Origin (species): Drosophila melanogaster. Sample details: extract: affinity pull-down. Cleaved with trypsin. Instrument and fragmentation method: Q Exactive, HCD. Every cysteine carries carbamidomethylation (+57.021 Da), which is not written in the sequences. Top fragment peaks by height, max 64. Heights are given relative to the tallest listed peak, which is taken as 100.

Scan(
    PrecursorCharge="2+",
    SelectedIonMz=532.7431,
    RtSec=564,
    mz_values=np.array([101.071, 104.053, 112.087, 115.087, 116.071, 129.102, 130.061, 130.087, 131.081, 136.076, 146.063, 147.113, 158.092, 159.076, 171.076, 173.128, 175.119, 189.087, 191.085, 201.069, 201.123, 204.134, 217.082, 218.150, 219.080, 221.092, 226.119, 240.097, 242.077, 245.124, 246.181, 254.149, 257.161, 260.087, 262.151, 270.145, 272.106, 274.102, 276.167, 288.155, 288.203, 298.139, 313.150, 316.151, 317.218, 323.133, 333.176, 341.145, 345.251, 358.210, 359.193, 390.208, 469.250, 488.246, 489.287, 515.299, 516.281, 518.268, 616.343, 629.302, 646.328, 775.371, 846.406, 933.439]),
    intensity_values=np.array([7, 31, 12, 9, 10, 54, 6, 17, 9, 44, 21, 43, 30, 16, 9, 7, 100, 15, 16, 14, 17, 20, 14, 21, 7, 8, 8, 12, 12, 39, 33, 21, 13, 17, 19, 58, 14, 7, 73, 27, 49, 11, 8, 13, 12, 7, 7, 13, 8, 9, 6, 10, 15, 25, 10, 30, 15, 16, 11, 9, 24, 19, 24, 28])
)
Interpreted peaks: y_1 +R (175.119); y_2 +S (262.151); y_3 +Q (390.208); y_4 +Q (518.268); y_5 +Q (646.328); y_6 +E (775.371); y_7 +A (846.406); y_8 +S (933.439); b_2 +MS (219.080); y_1-NH3 (158.092); y_2-NH3 (245.124); y_5-NH3 (629.302); b_2-H2O (201.069); b_3-H2O (272.106); a_2 (191.085); imm. Q (101.071); imm. M (104.053); imm. R-NH3 (112.087)
Interpretation: MSAEQQQSR
Estimated probability: 0.99
Other candidates: none found
Modifications: none; Formula: C40H69N15O17S; Calculated mass: 1063.4717 Da; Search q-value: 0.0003; Protein: Ubiquitin conjugation factor E4 B (Ube4B, Q9VK44); Neutral mass: 1063.472 Da; Order not fixed by the main ion series: none